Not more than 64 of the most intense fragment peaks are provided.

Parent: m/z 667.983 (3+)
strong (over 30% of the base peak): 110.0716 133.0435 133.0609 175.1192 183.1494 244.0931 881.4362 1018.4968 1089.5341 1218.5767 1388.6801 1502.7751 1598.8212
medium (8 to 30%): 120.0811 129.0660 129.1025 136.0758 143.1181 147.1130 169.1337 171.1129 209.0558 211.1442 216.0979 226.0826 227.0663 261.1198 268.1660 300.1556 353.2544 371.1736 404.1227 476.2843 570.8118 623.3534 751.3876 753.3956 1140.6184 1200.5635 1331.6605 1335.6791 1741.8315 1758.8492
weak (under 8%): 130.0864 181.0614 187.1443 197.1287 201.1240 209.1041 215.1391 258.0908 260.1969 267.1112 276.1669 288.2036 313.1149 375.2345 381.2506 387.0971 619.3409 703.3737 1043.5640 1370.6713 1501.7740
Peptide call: DQC(cam)PIGLEAHEEFTVTR
Confidence in the match: very high, 99%
PTMs: carbamidomethylation on C3 | Monoisotopic mass: 2000.9262 Da | Intensity explained: 74% | Cleavages seen: 14 of 16
Annotation: 1388.68 y12; 244.09 b2; 1018.50 y8; 1089.53 y9; 881.44 y7; 133.04 imm C(cam); 1598.82 y14; 183.15 internal PI-CO; 1218.58 y10; 110.07 imm H; 175.12 y1; 227.07 b2-NH3; 268.17 internal PIG; 120.08 imm F; 404.12 b3; 371.17 internal C(cam)PI; 226.08 b2-H2O; 623.35 y5; 171.11 internal IG; 1331.66 y11; 1741.83 y15-NH3; 211.14 internal PI; 143.12 internal IG-CO; 751.39 y13²⁺; 1758.85 y15; 1200.56 y10-H2O; 300.16 internal GLE; 216.10 a2; 476.28 y4; 1370.67 y12-H2O; 258.09 internal C(cam)P; 387.10 b3-NH3; 381.25 internal PIGL; 201.12 internal TV; 267.11 internal HE; 209.10 internal AH; 276.17 y2; 1501.77 y13; 375.23 y3

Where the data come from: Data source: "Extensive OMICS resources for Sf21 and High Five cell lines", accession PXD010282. Species listed for the study: Spodoptera frugiperda and Trichoplusia ni. Recorded for this sample: strain: Sf21; material: cells; extract: tryptic peptides, high pH reversed-phase prefractionated; method: MaxQuant Andromeda peak list, HCD FTMS. The enzyme used for digestion was trypsin. Peaks come from MaxQuant's processed lists, in which most multiply charged fragments are given as 1+.